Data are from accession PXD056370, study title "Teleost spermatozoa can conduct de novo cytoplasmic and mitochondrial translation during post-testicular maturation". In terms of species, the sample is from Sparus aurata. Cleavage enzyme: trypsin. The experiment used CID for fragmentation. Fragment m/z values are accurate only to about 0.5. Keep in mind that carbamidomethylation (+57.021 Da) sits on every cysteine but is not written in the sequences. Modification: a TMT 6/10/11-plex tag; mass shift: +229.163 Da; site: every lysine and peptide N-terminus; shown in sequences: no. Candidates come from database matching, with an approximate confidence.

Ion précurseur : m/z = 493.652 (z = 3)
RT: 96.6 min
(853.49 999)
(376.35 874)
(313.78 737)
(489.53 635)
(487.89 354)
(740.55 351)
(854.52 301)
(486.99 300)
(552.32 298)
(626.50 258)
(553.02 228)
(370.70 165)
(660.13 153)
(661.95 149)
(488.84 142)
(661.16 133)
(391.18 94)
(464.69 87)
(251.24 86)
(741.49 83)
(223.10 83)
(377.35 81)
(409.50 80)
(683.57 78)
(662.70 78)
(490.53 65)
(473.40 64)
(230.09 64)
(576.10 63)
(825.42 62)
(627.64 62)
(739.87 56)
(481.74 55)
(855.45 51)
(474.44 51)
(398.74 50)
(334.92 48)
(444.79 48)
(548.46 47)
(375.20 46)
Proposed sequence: VSGPLGIHIK [99%]
Modifications: only the fixed ones | Elemental formula: C63[13C]8H121N15[15N]2O16 | Calculated monoisotopic mass: 1477.9386 Da | Bonds covered: 7 of 9 | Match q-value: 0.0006 | Source protein: Piwi-like RNA-mediated gene silencing 1 (PIWIL1, A0A671U9G1) | Measured neutral mass: 1477.934 Da
Matched peaks:
* 313.78 = y3++
* 370.70 = b6++ or y4++
* 376.35 = y1
* 377.35 = y1 isotope
* 398.74 = y5++
* 473.40 = b3
* 486.99 = b8-H2O++
* 487.89 = precursor-H2O+++
* 489.53 = y2
* 490.53 = y2 isotope
* 552.32 = b9++ or b4-H2O
* 576.10 = y9++
* 626.50 = y3
* 627.64 = y3 isotope
* 683.57 = b5
* 740.55 = b6
* 741.49 = b6 isotope
* 853.49 = b7
* 854.52 = b7 isotope